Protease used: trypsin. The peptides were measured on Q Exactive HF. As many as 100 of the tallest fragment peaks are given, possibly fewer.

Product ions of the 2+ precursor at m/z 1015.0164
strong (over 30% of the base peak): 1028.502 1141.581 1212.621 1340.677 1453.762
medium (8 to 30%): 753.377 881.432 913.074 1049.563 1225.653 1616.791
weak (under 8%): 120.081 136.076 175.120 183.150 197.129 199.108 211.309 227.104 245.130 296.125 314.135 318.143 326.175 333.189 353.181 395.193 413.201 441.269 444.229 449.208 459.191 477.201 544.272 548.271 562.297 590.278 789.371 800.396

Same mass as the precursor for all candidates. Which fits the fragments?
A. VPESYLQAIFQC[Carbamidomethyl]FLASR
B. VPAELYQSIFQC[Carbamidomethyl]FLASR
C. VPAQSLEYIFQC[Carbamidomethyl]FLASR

A, namely VPESYLQAIFQC[Carbamidomethyl]FLASR.

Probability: 99%
Annotation:
120.081: imm F
136.076: imm Y
175.120: y1
197.129: b2
199.108: internal PE-28
227.104: internal PE
296.125: internal PES-18
314.135: internal PES
326.175: b3
333.189: y3
395.193: b4-18
413.201: b4
477.201: internal PESY
562.297: y9-18(2+)
753.377: y6
800.396: b7-17
881.432: y7
1028.502: y8
1141.581: y9
1212.621: y10
1340.677: y11
1453.762: y12